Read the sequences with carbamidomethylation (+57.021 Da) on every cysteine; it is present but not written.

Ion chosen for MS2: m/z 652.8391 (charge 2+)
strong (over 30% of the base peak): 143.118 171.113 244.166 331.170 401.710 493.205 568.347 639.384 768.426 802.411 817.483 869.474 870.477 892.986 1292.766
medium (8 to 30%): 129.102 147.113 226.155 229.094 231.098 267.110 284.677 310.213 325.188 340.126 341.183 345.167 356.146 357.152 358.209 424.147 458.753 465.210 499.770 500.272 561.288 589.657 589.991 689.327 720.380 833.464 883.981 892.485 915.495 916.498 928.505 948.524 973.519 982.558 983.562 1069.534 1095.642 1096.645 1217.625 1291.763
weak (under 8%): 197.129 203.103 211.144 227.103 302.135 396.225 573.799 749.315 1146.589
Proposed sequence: NNQMPISLYPK (very likely)
PTMs: none
Calculated mass: 1303.6595 Da
Mass error: +3.2 ppm
Explained intensity: 13%
Backbone bonds with an ion: 5 of 10
Annotated peaks:
129.102	y1-H2O
147.113	y1
226.155	y2-H2O
229.094	b2
244.166	y2
340.126	b3-NH3
357.152	b3
817.483	y7
948.524	y8
Likely interfering peptide: VAPEEHPVLLTEAPLNPK [z=3] - b2 171.113, y3 358.209, y5 568.347, y6 639.384, y7 768.426, y8 869.474, y9 982.558, y10 1095.642, y12 1291.763

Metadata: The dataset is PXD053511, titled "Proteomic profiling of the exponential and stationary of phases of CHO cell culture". Derived from Cricetulus griseus. Recorded for this sample: strain: CHO-K1GS (non-antibody producing); material: cell pellet; medium: CD FortiCHO with 4 mM L-glutamine; treatment: cycloheximide before harvest; dose: 100 µg/ml for 5 min; time: 96 h (exponential phase). Cleavage enzyme: trypsin. Acquired on Orbitrap Eclipse with HCD.